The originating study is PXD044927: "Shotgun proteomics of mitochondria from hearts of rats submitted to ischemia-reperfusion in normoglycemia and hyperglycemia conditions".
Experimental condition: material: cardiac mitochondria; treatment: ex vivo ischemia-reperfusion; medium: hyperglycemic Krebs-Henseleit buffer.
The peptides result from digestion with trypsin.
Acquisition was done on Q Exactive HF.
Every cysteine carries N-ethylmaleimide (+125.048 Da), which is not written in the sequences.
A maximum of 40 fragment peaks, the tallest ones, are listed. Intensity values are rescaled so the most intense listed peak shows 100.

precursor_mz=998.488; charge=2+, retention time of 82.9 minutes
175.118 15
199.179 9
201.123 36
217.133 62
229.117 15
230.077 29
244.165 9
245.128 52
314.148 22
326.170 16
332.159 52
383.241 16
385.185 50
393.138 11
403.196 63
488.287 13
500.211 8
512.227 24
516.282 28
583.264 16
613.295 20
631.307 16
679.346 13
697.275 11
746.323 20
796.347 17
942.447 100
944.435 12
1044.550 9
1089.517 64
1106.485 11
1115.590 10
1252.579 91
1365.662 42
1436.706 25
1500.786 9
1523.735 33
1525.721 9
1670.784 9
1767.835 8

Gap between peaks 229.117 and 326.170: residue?
A difference of 97.053 is observed; it matches proline (P), residue mass 97.053.

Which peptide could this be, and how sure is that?
1. DIPFSAIYFPVYAHCK [good]

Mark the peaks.
a2 (201.123); int PF-28 (217.133); b2 (229.117); int PF (245.128); int PFS-18 (314.148); b3 (326.170); int PFS (332.159); int PFSA (403.196); y3 (512.227); int PFSAI (516.282); y4 (583.264); b6-18 (613.295); b6 (631.307); int PFSAIY (679.346); y5 (746.323); int PVYAHC (796.347); y7 (942.447); y8 (1089.517); y9 (1252.579); y10 (1365.662); y11 (1436.706); y12 (1523.735); y13 (1670.784)